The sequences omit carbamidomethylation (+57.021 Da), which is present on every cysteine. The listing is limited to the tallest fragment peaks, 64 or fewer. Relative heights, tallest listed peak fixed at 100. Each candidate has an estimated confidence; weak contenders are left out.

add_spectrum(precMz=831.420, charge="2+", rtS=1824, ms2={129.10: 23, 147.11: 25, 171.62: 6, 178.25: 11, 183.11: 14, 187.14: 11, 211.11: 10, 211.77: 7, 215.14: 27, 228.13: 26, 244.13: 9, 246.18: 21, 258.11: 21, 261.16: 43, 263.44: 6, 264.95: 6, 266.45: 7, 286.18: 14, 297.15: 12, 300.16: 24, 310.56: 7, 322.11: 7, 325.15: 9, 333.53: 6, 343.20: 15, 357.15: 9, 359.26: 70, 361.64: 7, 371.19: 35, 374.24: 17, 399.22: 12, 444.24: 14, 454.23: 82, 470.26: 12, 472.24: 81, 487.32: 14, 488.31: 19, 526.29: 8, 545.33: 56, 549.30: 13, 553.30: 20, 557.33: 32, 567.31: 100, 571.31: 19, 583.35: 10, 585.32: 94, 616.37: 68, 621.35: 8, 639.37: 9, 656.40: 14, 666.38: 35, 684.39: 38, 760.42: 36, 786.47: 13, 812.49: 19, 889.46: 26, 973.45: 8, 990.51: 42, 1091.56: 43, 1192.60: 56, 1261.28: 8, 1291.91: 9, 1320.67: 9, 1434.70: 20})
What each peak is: 129.10 -> y1-H2O, 147.11 -> y1, 211.11 -> b2-NH3, 228.13 -> b2, 244.13 -> y2-NH3, 261.16 -> y2, 325.15 -> b4-NH3, 357.15 -> int(NGGQ), 374.24 -> y3, 487.32 -> y4, 585.32 -> y5-NH3, 760.42 -> y7, 889.46 -> y8, 990.51 -> y9, 1091.56 -> y10, 1192.60 -> y11, 1320.67 -> y12, 1434.70 -> y14
Putative peptide: LNGGQTTTEGTDLINK (confidence 0.99)
Mods: none
Elemental formula: C68H116N20O28
Backbone bonds with an ion: 11 of 15
Residues the ladder does not order: L1-N2, G10-D12

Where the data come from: This one is from Prevotella intermedia ATCC 25611 = DSM 20706. Conditions of this sample: strain: ATCC 25611. The enzyme used for digestion was trypsin. Spectra from Orbitrap Fusion Lumos.